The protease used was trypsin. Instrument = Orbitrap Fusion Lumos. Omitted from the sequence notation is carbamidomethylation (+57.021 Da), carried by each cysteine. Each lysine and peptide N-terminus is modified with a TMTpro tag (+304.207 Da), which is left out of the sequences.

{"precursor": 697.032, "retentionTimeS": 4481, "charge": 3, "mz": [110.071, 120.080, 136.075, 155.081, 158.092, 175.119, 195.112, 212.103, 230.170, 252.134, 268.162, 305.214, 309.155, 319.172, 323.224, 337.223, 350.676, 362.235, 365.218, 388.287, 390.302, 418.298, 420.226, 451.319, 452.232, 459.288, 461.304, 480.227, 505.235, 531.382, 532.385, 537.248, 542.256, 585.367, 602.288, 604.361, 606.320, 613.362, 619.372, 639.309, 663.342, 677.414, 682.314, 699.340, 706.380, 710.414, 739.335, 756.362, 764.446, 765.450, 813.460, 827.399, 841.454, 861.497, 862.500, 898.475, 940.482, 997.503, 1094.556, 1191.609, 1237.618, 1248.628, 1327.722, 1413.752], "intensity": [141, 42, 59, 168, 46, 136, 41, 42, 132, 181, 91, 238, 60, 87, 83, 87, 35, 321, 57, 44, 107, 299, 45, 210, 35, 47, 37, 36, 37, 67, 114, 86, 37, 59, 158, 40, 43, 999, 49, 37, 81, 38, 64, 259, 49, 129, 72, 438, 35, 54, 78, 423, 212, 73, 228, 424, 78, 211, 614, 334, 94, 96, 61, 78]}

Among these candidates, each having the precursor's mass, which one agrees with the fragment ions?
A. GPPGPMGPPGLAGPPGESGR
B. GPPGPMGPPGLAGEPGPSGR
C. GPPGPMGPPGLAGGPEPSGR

Candidate A.

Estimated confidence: 0.99
Annotated peaks:
int(PG) 155.081
y1-NH3 158.092
y1 175.119
int(PP) 195.112
int(PPG) 252.134
intact tag 305.214
int(GPPG) 309.155
y3 319.172
b1 362.235
int(PPGL) 365.218
b2 459.288
int(PPGPM) 480.227
y5 505.235
int(PPGPMG) 537.248
a4 585.367
y6 602.288
b4 613.362
y7-NH3 682.314
y7 699.340
b5 710.414
y8-NH3 739.335
y8 756.362
a6 813.460
y9 827.399
b6 841.454
b7 898.475
y10 940.482
y11 997.503
y12 1094.556
y13 1191.609
y14 1248.628